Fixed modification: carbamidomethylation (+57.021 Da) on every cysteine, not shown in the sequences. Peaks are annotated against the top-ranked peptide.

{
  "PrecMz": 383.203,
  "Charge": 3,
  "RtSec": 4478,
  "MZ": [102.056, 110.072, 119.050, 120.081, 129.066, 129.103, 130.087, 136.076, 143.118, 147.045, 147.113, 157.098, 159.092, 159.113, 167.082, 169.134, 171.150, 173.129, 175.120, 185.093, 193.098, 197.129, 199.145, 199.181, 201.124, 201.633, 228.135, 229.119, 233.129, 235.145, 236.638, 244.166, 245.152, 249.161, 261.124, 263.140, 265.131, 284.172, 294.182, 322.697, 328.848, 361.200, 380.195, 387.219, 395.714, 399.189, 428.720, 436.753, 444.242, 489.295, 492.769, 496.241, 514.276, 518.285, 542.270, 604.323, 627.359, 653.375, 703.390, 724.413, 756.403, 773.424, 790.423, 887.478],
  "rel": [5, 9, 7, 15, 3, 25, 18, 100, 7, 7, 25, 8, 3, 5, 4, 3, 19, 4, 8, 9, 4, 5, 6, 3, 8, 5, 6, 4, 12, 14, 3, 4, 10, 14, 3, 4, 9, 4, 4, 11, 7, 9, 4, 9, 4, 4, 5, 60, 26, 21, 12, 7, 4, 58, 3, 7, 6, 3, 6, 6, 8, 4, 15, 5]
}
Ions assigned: y1 +K = 147.113; y3 +WR = 489.295; y3 2+ = 245.152; y4 +D = 604.323; y5 +V = 703.390; y6 +S = 790.423; y6 2+ = 395.714; y7 +P = 887.478; y7 2+ = 444.242; y8 2+ +P = 492.769; y8 3+ = 328.848; b2 +YP = 261.124; y1-H2O = 129.103; y1-NH3 = 130.087; y3-NH3 2+ = 236.638; a2 = 233.129; PSVD internal = 399.189; PPSVD internal = 496.241; imm(Y) = 136.076; imm(W) = 159.092
Assignment: YPPSVDWRK
Probability correct: 99%
Alternatives: none close
Modifications: none
Chemical formula: C54H78N14O14
Share of listed intensity explained: 44%
Bonds covered: 7 of 8
Measured neutral mass: 1146.587 Da
Residues whose order the peaks leave open: W7-R8

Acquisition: The sample is from Homo sapiens. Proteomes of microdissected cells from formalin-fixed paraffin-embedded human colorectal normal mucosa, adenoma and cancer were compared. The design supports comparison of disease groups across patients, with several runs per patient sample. Experimental condition: material: colorectal tissue, microdissected cells (FFPE); clinical group: cancer. Fragmented by HCD.